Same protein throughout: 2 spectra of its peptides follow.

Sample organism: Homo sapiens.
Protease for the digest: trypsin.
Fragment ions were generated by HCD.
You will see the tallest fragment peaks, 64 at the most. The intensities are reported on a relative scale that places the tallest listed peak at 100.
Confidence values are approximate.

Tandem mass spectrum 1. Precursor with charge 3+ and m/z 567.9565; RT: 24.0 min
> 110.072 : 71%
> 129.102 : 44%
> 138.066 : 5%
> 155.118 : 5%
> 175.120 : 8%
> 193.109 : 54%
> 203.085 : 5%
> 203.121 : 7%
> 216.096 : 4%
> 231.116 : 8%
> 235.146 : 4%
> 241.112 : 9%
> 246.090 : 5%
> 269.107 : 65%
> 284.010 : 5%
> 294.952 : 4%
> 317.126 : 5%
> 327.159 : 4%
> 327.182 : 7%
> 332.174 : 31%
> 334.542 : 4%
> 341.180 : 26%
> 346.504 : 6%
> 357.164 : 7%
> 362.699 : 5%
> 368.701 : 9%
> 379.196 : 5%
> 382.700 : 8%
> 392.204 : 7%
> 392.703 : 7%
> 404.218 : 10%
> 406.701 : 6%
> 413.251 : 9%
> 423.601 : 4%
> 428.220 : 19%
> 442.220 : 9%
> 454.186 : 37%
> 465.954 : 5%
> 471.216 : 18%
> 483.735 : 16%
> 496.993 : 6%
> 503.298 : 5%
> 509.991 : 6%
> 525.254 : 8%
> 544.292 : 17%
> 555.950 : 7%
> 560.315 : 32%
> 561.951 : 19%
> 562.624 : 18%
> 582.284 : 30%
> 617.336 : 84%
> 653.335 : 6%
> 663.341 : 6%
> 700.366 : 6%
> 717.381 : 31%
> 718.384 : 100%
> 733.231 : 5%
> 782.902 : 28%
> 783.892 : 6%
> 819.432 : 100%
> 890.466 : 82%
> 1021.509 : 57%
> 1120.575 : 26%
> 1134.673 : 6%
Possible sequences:
1. HMGGAKVMATTGGTNLR (99%)
Fragment assignments: 819.432 [y8], 718.384 [y7], 617.336 [y6], 890.466 [y9], 110.072 [immonium H], 269.107 [b2], 1021.509 [y10], 454.186 [b5], 560.315 [y5], 717.381 [y15^2], 332.174 [b7-18^2], 582.284 [b6], 782.902 [y16^2], 341.180 [b7^2], 1120.575 [y11], 561.951 [precursor-18^3], 483.735 [b10-18^2], 442.220 [b9^2], 241.112 [a2], 231.116 [internal-VM], 175.120 [y1], 203.121 [internal-VM-28], 663.341 [b7-18], 406.701 [b8^2], 700.366 [y7-18], 203.085 [internal-MA], 246.090 [internal-MGG], 317.126 [internal-MGGA], 503.298 [y4], 216.096 [internal-TN]

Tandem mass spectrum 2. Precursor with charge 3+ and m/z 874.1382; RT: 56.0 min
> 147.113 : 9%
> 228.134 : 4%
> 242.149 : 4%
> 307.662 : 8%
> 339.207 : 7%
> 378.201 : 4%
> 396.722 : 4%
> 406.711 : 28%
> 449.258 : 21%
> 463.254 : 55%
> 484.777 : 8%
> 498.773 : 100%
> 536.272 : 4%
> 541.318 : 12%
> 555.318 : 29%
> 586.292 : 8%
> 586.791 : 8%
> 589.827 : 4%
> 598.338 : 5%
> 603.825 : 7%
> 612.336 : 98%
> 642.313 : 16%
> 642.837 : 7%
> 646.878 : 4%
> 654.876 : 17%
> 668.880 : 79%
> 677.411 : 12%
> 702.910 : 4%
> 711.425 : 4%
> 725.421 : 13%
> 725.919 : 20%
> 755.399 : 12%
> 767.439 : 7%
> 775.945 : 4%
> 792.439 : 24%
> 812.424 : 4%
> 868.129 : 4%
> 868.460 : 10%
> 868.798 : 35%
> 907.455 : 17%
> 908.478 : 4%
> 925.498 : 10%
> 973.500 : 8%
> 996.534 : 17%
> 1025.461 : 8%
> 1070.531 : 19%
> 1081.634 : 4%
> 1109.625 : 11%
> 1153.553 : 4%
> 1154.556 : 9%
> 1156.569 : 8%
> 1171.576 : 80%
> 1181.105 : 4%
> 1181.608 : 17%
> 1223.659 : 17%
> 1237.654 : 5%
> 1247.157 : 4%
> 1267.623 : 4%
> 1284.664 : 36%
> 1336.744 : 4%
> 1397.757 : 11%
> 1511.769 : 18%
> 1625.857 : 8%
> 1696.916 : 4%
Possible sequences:
1. SGRFGHLGLAINLITYDDRFNLK (99%)
Fragment assignments: 498.773 [b10^2], 612.336 [b12^2], 1171.576 [y9], 668.880 [b13^2], 463.254 [b9^2], 1284.664 [y10], 555.318 [b11^2], 406.711 [b8^2], 792.439 [y6], 725.919 [b14^2 13C], 1070.531 [y8], 1511.769 [y12], 907.455 [y7], 1223.659 [b12], 996.534 [b10], 642.313 [b6], 725.421 [b14^2], 755.399 [b7], 677.411 [y5], 1397.757 [y11], 1109.625 [b11], 925.498 [b9], 868.460 [precursor-17^3], 147.113 [y1], 1154.556 [y9-17], 586.791 [y9^2 13C], 586.292 [y9^2], 642.837 [y10^2], 767.439 [b15-17^2], 603.825 [b12-17^2], 339.207 [y5^2], 1237.654 [b22^2], 775.945 [b15^2], 1267.623 [y10-17], 1336.744 [b13], 378.201 [b7^2], 1153.553 [y9-18], 908.478 [b9-17], 228.134 [internal-IN], 242.149 [internal-GLA], 1696.916 [b16-17], 812.424 [b8], 1081.634 [a11], 1181.105 [b21^2], 396.722 [y6^2], 868.129 [precursor-18^3]

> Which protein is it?
Probable ATP-dependent RNA helicase DDX6 (DDX6, P26196).

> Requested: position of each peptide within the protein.
HMGGAKVMATTGGTNLR (190-206), SGRFGHLGLAINLITYDDRFNLK (425-447).

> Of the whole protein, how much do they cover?
40 out of 483 residues (8%).